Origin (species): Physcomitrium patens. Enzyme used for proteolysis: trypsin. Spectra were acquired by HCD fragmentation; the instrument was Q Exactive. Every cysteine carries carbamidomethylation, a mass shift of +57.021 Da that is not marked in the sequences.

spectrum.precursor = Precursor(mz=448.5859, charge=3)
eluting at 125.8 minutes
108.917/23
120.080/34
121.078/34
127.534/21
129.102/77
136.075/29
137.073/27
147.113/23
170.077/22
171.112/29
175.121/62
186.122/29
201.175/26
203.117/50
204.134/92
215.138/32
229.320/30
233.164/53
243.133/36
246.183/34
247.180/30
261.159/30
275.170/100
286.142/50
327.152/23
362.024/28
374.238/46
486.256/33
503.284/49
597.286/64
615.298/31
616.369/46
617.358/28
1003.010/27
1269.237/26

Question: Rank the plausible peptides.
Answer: ELKDEILEVAGK
How sure: near certain

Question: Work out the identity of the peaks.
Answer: 147.113 (y1), 204.134 (y2), 275.170 (y3), 374.238 (y4), 503.284 (y5), 616.369 (y6), 243.133 (b2), 486.256 (b4), 615.298 (b5), 129.102 (y1-H2O), 186.122 (y2-H2O), 597.286 (b5-H2O), 215.138 (a2), 171.112 (internal-VA)

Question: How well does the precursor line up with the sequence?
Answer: Theoretical m/z = 448.5854, thus error = +1.1 ppm.

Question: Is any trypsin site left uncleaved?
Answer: 1, after K3.

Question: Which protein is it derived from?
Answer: Mg-protoporphyrin IX chelatase (LOC112292484, A9SD10), residues 709 to 720.

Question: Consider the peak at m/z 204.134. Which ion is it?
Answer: Ion y2 is the peak at m/z 204.134: the last 2 residues (GK), charge 1+.